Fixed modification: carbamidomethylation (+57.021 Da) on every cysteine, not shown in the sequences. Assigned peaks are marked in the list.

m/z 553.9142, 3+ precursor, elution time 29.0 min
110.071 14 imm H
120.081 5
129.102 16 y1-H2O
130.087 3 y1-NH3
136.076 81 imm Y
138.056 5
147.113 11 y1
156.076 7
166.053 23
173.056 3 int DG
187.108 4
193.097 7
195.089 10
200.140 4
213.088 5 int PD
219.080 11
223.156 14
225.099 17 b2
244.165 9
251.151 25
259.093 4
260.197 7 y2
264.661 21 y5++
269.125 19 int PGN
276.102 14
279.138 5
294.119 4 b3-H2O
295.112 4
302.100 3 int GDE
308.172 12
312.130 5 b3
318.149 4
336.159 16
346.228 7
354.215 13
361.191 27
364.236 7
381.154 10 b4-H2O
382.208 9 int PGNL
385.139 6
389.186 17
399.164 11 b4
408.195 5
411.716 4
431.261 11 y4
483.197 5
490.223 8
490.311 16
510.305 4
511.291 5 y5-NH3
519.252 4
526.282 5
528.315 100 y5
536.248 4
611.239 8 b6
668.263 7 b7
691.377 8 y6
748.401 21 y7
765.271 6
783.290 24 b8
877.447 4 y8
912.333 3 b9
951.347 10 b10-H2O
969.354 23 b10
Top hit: SHSSPDGDEGYPGNLK (0.99)
Chemical formula: C69H102N20O28
Calculated monoisotopic mass: 1658.7172 Da
Precursor mass error: +2.1 ppm
Share of listed intensity explained: 59%
Bonds covered: 12 of 15
Source protein: Aldose 1-epimerase (galm, Q6DHD6)
Termini: one end was not made by the enzyme
Stretches of unproven order: S1-H2, P5-D6, G13-N14

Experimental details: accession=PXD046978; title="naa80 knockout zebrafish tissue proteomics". The sample comes from Danio rerio. Recorded for this sample: material: gut; genotype: wild type. The peptides result from digestion with trypsin. Instrument = Orbitrap Exploris 480; fragmentation = HCD.